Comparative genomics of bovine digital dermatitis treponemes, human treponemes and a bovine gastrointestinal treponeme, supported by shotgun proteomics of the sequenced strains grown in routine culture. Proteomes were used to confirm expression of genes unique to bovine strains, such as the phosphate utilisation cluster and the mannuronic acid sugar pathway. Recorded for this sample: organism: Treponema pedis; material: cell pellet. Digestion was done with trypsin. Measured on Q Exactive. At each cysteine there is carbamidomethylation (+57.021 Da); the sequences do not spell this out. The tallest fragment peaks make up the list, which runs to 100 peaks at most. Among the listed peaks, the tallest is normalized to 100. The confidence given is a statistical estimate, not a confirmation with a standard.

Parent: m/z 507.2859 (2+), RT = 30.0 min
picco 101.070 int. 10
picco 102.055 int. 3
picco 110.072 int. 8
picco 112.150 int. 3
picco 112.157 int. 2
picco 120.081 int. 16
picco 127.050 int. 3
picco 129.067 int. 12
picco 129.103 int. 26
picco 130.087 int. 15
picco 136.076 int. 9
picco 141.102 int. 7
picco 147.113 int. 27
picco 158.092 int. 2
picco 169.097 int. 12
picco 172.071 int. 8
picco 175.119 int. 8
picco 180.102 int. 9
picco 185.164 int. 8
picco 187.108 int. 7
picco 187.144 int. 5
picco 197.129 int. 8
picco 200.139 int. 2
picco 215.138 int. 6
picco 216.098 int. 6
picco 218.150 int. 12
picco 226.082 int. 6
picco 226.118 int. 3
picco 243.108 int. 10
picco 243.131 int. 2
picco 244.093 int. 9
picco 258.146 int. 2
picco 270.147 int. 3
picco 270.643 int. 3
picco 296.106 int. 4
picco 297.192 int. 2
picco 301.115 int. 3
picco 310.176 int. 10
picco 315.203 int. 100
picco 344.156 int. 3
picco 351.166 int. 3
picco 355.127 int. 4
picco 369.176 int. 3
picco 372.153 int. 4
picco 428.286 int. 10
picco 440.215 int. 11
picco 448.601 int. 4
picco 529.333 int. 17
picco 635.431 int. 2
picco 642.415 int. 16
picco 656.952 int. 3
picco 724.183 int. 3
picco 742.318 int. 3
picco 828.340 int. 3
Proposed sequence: AGNEITLPAK
Assignment confidence: 99%
Mods: none; Formula: C44H76N12O15; Precursor error: +1.9 ppm; Bond coverage: 8 of 9; From protein: Iron compound ABC transporter periplasmic iron compound-binding protein (TPE_1145, S5ZU07); Precursor neutral mass: 1012.557 Da; Residues the ladder does not order: A1-G2
Interpreted peaks: 315.203 [y(3)]; 147.113 [y(1)]; 129.103 [y(1)-H2O]; 529.333 [y(5)]; 642.415 [y(6)]; 130.087 [y(1)-NH3]; 129.067 [b(2)]; 218.150 [y(2)]; 169.097 [internal-PA]; 428.286 [y(4)]; 101.070 [a(2)]; 243.108 [b(3)]; 244.093 [internal-NE]; 172.071 [internal-GN]; 197.129 [internal-IT-H2O]; 141.102 [internal-PA-CO]; 216.098 [internal-NE-CO]; 226.082 [b(3)-NH3]; 215.138 [internal-IT]; 187.144 [internal-IT-CO]; 372.153 [b(4)]; 355.127 [b(4)-NH3]; 102.055 [imm E]; 344.156 [a(4)]; 301.115 [internal-GNE]; 200.139 [y(2)-H2O]; 297.192 [y(3)-H2O]